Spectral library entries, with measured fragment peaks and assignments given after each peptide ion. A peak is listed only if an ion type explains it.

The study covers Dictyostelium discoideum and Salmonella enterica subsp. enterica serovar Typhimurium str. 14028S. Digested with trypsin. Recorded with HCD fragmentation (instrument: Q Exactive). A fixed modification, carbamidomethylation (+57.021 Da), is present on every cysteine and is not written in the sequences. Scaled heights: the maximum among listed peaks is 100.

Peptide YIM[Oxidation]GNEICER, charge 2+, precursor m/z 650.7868
136.075   96 "immonium Y", 175.118   19 "y1",
205.064   9 "int M[Oxidation]G", 249.159   100 "a2",
277.154   25 "b2", 304.160   6 "y2",
319.104   4 "int M[Oxidation]GN", 424.186   11 "b3",
447.167   3 "y3-NH3", 464.190   29 "y3",
480.710   16 "y8-CH4SO(2+)", 504.199   14 "y8-NH3(2+)",
512.711   14 "y8(2+)", 577.275   25 "y4",
618.786   6 "prec-CH4SO(2+)", 706.311   14 "y5",
820.356   15 "y6", 877.381   70 "y7",
960.419   65 "y8-CH4SO", 1024.421   51 "y8"
Match probability: 0.99

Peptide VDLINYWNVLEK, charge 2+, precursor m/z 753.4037
129.102   14 "y1-H2O", 130.086   11 "y1-NH3",
136.076   11 "immonium Y", 147.113   13 "y1",
187.108   11 "a2", 199.181   22 "int LI-CO",
201.124   9 "int DL-CO", 214.119   9 "int NV",
215.102   62 "b2", 227.173   7 "int LI",
228.133   8 "int IN", 229.118   8 "int DL",
258.145   11 "y2-H2O", 276.155   13 "y2",
278.114   6 "int NY", 300.189   8 "a3",
327.201   7 "int NVL", 328.186   100 "b3",
389.239   29 "y3", 400.200   9 "int WNV",
488.301   10 "y4", 563.258   7 "int YWNV",
602.346   29 "y5", 788.434   47 "y6",
951.482   30 "y7", 1065.532   89 "y8",
1178.610   16 "y9", 1179.604   23 "y9 isotope"
Match probability: 0.99

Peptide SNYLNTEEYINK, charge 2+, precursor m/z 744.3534
129.102   15 "y1-H2O", 130.086   7 "y1-NH3",
136.075   44 "immonium Y", 147.112   13 "y1",
174.086   6 "a2", 185.055   11 "b2-NH3",
202.081   100 "b2", 216.097   5 "int NT",
244.127   5 "y2-NH3", 249.158   15 "int YL-CO",
250.117   2 "int NY-CO", 261.155   27 "y2",
277.153   6 "int YL", 278.112   3 "int NY",
337.148   5 "a3", 348.118   3 "b3-NH3",
360.139   3 "int TEE", 365.144   45 "b3",
374.239   11 "y3", 391.196   6 "int NYL",
474.181   7 "int NTEE", 537.302   17 "y4",
666.342   11 "y5", 795.379   6 "y6",
896.433   13 "y7", 993.447   13 "y8-NH3",
1010.475   39 "y8", 1106.527   6 "y9-NH3",
1123.557   17 "y9"
Match probability: 0.99